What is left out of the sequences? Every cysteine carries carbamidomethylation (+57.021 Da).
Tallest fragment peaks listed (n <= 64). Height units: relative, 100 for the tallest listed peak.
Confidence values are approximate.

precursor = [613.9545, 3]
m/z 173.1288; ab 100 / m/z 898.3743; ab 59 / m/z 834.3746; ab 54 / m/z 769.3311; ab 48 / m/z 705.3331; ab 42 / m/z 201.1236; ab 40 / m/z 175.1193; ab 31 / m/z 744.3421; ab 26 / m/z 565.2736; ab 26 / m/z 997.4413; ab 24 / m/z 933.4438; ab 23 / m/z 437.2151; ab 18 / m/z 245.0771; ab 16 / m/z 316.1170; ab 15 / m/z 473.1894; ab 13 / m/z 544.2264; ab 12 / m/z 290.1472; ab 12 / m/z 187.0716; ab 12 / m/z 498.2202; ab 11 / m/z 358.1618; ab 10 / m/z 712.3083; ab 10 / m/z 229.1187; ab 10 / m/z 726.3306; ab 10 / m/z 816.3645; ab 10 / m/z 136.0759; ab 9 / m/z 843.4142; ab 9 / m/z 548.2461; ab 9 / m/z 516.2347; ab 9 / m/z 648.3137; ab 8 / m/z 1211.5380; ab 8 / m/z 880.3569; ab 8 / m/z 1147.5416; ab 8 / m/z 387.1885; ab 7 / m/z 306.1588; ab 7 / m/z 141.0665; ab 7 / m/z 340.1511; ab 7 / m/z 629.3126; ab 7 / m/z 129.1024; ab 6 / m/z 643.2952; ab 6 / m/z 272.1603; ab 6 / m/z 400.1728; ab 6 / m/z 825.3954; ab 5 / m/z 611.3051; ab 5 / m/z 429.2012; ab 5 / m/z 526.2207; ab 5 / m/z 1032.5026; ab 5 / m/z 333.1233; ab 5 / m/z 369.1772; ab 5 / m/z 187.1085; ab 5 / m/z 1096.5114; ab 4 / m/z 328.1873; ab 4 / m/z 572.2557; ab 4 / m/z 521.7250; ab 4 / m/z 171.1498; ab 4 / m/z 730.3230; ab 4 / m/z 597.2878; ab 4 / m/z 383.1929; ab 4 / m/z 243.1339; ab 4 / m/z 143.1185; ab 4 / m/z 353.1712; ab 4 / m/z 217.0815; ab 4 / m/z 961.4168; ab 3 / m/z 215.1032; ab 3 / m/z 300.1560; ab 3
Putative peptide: SLADELDVVEGM(+15.99)QFDR
Posterior probability: 99%
Alternative assignments: -
Modifications: oxidation on M12
Molecular formula: C77H122N20O30S
Theoretical neutral mass: 1838.8356 Da
Mass error: +3.3 ppm
Intensity explained: 87%
Backbone bonds with an ion: 14 of 15
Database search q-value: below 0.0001
Neutral mass: 1838.842 Da
Residues whose order the peaks leave open: S1-L2
Peak assignments: 173.1288 [a2] | 175.1193 [y1] | 187.0716 [internal AD] | 187.1085 [internal DV-CO] | 201.1236 [b2] | 215.1032 [internal DV] | 217.0815 [internal DE-CO] | 229.1187 [internal LD] | 243.1339 [internal EL] | 245.0771 [internal DE] | 272.1603 [b3] | 290.1472 [y2] | 300.1560 [internal LAD] | 316.1170 [internal ADE] | 328.1873 [internal LDV] | 333.1233 [internal GM(+15.99)Q] | 340.1511 [internal DEL-H2O] | 358.1618 [internal DEL] | 369.1772 [b4-H2O] | 387.1885 [b4] | 429.2012 [internal LADE] | 437.2151 [y3] | 473.1894 [internal DELD] | 498.2202 [b5-H2O] | 516.2347 [b5] | 548.2461 [y4-NH3] | 565.2736 [y4] | 611.3051 [b6-H2O] | 629.3126 [b6] | 648.3137 [y5-CH4SO] | 705.3331 [y6-CH4SO] | 712.3083 [y5] | 726.3306 [b7-H2O] | 744.3421 [b7] | 769.3311 [y6] | 825.3954 [b8-H2O] | 834.3746 [y7-CH4SO] | 843.4142 [b8] | 880.3569 [y7-H2O] | 898.3743 [y7] | 933.4438 [y8-CH4SO] | 997.4413 [y8] | 1096.5114 [y9] | 1147.5416 [y10-CH4SO] | 1211.5380 [y10]

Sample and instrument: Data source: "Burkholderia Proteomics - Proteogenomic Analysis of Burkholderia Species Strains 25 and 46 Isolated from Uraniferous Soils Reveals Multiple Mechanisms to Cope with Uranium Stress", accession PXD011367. Source species: Burkholderia sp. H5.7(2011). The sample: strain: SRS-46; genome: SAMN08567954; material: cells; treatment: untreated (no uranium); dose: 0 µM uranium; time: 1 day; medium: 4 M medium with 0.04% yeast extract. enzyme=trypsin. Instrument of acquisition: Q Exactive.